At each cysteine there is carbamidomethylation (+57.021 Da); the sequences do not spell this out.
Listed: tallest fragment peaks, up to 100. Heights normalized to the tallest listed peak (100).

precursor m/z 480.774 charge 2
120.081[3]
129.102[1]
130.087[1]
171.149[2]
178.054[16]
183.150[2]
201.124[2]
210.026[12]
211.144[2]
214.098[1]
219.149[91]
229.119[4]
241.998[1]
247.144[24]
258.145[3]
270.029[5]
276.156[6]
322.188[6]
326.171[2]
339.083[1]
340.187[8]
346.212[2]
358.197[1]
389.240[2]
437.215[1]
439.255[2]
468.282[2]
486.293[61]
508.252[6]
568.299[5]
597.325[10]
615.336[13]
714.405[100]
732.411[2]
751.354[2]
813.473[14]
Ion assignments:
- y2, 276.156
- y3, 389.240
- y4, 486.293
- y5, 615.336
- y6, 714.405
- y7, 813.473
- b2, 247.144
- b3, 346.212
- y1-H2O, 129.102
- y1-NH3, 130.087
- y2-H2O, 258.145
- y4-H2O, 468.282
- y5-H2O, 597.325
- a2, 219.149
- int(PL-CO), 183.150
- int(VE-CO), 201.124
- int(PL), 211.144
- int(VE), 229.119
- int(VEP), 326.171
- int(EPL), 340.187
- int(VEPL), 439.255
- F immonium, 120.081
Best candidate: FVVEPLEK
Estimated probability: 0.99
Modifications: none
Molecular formula: C46H73N9O13
Calculated monoisotopic mass: 959.5328 Da
Explained intensity: 86%
Cleavages seen: 6 of 7
From protein: DNA-directed RNA polymerase subunit alpha (rpoA, Q3ZZP6)
Location: 21-28
Organism: Dehalococcoides mccartyi
Observed mass: 959.533 Da

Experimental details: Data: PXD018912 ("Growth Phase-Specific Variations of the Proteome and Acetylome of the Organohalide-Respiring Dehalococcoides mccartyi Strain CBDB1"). Material from Dehalococcoides mccartyi CBDB1 was analysed. Conditions of this sample: strain: CBDB1; material: cells; medium: carbonate-buffered synthetic medium with acetate, hydrogen and 1,2,3-trichlorobenzene. The digesting enzyme was trypsin.